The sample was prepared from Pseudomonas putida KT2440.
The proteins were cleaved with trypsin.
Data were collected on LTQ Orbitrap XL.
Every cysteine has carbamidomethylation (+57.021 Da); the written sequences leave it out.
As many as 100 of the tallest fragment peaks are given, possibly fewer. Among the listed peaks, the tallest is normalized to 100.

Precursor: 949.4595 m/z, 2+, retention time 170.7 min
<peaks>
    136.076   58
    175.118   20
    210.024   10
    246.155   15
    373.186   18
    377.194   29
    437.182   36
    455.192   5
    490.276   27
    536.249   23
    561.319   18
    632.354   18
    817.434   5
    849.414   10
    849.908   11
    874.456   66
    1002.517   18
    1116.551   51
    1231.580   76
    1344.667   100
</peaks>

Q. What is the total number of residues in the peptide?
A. 18 residues in total.

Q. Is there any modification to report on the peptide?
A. Negative.

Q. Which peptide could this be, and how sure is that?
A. GFYSVLDNQGGQAALMAR
Chance of being right: 0.90

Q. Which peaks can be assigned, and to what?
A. 136.08 -> Y immonium; 175.12 -> y1; 246.16 -> y2; 377.19 -> y3; 437.18 -> b4-H2O; 455.19 -> b4; 490.28 -> y4; 536.25 -> b5-H2O; 561.32 -> y5; 632.35 -> y6; 817.43 -> y8; 874.46 -> y9; 1002.52 -> y10; 1116.55 -> y11; 1231.58 -> y12; 1344.67 -> y13

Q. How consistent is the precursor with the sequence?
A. The theoretical value, m/z 949.4649, yields a relative error of -5.7 ppm.

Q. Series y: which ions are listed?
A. y1, y2, y3, y4, y5, y6, y8, y9, y10, y11, y12 and y13.

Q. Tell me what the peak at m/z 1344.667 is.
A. The ion observed at m/z 1344.667 is y13. It represents the last 13 residues (LDNQGGQAALMAR), charge 1+.

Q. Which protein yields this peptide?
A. Esterified fatty acid cis/trans isomerase (cti, Q88KB4), residues 101 to 118.